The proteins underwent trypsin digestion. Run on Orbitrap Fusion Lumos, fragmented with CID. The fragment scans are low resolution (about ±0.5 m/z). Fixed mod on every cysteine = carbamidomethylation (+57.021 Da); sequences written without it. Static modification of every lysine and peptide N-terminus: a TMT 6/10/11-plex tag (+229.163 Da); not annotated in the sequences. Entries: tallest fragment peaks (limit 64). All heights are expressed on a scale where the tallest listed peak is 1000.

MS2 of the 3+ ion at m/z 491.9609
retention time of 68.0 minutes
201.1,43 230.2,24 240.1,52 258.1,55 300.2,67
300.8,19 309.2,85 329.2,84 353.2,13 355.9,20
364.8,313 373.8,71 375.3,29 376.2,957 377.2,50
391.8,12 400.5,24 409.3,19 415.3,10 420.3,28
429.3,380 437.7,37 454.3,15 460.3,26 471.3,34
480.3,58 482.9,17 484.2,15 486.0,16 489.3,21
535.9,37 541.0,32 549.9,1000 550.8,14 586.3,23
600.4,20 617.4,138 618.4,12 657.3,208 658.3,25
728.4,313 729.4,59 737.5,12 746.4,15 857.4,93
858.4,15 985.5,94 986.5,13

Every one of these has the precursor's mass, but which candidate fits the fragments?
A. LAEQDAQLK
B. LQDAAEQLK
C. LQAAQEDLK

LQDAAEQLK, option B. Matching b and y ions: 6 for A, 13 for B and 4 for C.

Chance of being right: 99%
Peaks accounted for:
  376.2 y1
  489.3 y2
  617.4 y3
  309.2 y3^2+
  746.4 y4
  373.8 y4^2+
  586.3 b3
  657.3 b4
  329.2 b4^2+
  728.4 b5
  364.8 b5^2+
  857.4 b6
  429.3 b6^2+
  985.5 b7
  549.9 b8^2+
  600.4 y3-NH3
  420.3 b6-H2O^2+
  541.0 b8-H2O^2+
  377.2 y1 isotope
  618.4 y3 isotope
  658.3 b4 isotope
  729.4 b5 isotope
  858.4 b6 isotope
  986.5 b7 isotope